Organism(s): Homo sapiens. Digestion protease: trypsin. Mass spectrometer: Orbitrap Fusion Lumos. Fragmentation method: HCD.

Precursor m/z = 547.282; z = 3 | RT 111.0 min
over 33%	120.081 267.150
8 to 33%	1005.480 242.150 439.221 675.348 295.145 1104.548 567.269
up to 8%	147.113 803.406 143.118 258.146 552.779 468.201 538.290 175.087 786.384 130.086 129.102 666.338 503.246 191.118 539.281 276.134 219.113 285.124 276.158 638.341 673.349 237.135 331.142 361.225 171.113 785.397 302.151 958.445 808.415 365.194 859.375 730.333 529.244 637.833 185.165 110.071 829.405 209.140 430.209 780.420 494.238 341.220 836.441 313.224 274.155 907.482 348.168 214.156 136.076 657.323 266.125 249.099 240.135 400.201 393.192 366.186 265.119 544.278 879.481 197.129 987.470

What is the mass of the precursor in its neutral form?
It is 1638.824 Da, since (m/z − 1.00728) × 3 gives that value.

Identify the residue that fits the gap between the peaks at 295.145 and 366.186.
Spacing 71.041 -> alanine (A), residue mass 71.037.

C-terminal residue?
Lysine (K)

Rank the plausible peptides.
FFAGIVW[+15.9949]QHVYEK
Certainty: 0.90
Other contenders: none

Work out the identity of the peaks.
110.071 [imm H]; 120.081 [imm F]; 129.102 [y1-H2O]; 130.086 [y1-NH3]; 136.076 [imm Y]; 143.118 [int GI-CO]; 147.113 [y1]; 171.113 [int GI]; 191.118 [int FA-CO]; 209.140 [int HV-CO]; 219.113 [int FA]; 237.135 [int HV]; 242.150 [int AGI]; 258.146 [y2-H2O]; 266.125 [int QH]; 267.150 [a2]; 274.155 [int VW[+15.9949]-CO]; 276.134 [int FAG]; 276.158 [y2]; 295.145 [b2]; 302.151 [int VW[+15.9949]]; 331.142 [int W[+15.9949]Q]; 341.220 [int AGIV]; 348.168 [b3-H2O]; 365.194 [int QHV]; 366.186 [b3]; 400.201 [int HVY]; 430.209 [int VW[+15.9949]Q]; 439.221 [y3]; 468.201 [int W[+15.9949]QH]; 494.238 [y7-H2O++]; 503.246 [y7++]; 529.244 [int HVYE]; 538.290 [y4]; 552.779 [y8++]; 567.269 [int VW[+15.9949]QH]; 637.833 [y10++]; 673.349 [y11++]; 675.348 [y5]; 785.397 [y6-H2O]; 786.384 [y6-NH3]; 803.406 [y6]; 987.470 [y7-H2O]; 1005.480 [y7]; 1104.548 [y8]

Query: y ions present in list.
y1, y2, y3, y4, y5, y6, y7, y8, y10 and y11.